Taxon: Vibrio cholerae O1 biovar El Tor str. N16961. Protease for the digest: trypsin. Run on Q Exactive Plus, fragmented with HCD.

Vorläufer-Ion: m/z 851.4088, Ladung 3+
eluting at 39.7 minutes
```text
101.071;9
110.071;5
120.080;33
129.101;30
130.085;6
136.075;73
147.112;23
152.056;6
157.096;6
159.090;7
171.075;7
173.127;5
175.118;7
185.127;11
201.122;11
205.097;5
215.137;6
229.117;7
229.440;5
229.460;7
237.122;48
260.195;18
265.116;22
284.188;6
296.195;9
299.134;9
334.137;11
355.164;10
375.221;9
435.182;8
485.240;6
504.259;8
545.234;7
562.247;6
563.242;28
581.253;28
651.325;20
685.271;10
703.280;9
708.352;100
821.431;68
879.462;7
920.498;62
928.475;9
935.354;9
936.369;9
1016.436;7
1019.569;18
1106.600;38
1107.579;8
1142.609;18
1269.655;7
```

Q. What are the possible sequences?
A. TYSTQPSSDSQTYSVVLGFEDLK
Reliability: secure, 99%
Also possible: none

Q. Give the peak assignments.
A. 147.112 is y1; 260.195 is y2; 375.221 is y3; 504.259 is y4; 651.325 is y5; 708.352 is y6; 821.431 is y7; 920.498 is y8; 1019.569 is y9; 1106.600 is y10; 1269.655 is y11; 265.116 is b2; 581.253 is b5; 129.101 is y1-H2O; 130.085 is y1-NH3; 334.137 is b3-H2O; 435.182 is b4-H2O; 563.242 is b5-H2O; 237.122 is a2; 201.122 is internal DL-CO; 205.097 is internal GF; 229.117 is internal DL; 101.071 is imm(Q); 120.080 is imm(F); 136.075 is imm(Y)

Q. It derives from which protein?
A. Periplasmic linker protein, putative (VC_1756, Q9KR86), residues 239 to 261.